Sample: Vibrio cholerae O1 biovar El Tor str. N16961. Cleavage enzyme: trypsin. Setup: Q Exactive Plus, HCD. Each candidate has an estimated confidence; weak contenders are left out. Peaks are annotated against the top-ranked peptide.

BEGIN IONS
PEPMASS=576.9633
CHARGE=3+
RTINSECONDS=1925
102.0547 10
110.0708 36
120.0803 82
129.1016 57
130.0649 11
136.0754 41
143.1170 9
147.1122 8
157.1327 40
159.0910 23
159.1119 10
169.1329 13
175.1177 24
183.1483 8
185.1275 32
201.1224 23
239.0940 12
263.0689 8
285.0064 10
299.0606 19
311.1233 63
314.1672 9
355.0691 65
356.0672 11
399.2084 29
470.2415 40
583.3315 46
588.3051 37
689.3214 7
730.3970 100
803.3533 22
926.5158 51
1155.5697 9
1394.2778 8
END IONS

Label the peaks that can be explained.
m/z 175.1177: y1
m/z 399.2084: y3
m/z 470.2415: y4
m/z 583.3315: y5
m/z 730.3970: y6
m/z 926.5158: y8
m/z 1155.5697: y10
m/z 185.1275: b2
m/z 314.1672: b3
m/z 689.3214: b6
m/z 803.3533: b7
m/z 157.1327: a2
m/z 263.0689: internal M(+15.99)D
m/z 102.0547: imm(E)
m/z 110.0708: imm(H)
m/z 120.0803: imm(F)

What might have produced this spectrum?
1. IAELM(+15.99)DNPVFLASHR (very strong, 99%)